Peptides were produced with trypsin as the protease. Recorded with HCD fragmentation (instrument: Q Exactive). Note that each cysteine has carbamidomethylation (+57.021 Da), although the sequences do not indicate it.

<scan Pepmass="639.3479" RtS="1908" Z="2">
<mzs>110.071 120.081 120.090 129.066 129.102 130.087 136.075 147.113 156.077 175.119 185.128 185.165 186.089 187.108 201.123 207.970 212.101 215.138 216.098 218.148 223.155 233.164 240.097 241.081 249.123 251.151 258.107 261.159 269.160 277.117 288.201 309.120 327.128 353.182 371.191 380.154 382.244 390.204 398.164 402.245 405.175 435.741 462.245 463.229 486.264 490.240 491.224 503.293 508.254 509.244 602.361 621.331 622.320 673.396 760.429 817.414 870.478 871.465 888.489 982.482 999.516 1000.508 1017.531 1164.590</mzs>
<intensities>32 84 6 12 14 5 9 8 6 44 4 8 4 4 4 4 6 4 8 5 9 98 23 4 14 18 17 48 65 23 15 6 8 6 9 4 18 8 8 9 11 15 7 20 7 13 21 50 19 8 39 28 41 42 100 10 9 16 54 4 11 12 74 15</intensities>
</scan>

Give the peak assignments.
760.429 y7, 233.164 a2, 120.081 Imm-F, 1017.531 y9, 888.489 y8, 503.293 y4, 261.159 b2, 175.119 y1, 673.396 y6, 602.361 y5, 240.097 int. EQ-H2O, 277.117 int. FE, 258.107 int. EQ, 871.465 y8-NH3, 288.201 y2, 435.741 y8-H2O 2+, 1164.590 y10, 249.123 int. FE-CO, 1000.508 y9-NH3, 405.175 int. FEQ, 999.516 y9-H2O, 870.478 y8-H2O, 402.245 y3, 216.098 int. QS, 390.204 b3, 486.264 y4-NH3, 201.123 int. VT

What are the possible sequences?
1. IFEQSAVTNIR, 99%

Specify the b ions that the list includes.
b2 and b3.

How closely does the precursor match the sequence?
The error is +2.9 ppm, given a calculated m/z of 639.3461.

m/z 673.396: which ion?
m/z 673.396 represents y6, namely the last 6 residues (AVTNIR), charge 1+.

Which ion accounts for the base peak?
Peak m/z 760.429 -> y7: the last 7 residues (SAVTNIR), charge 1+.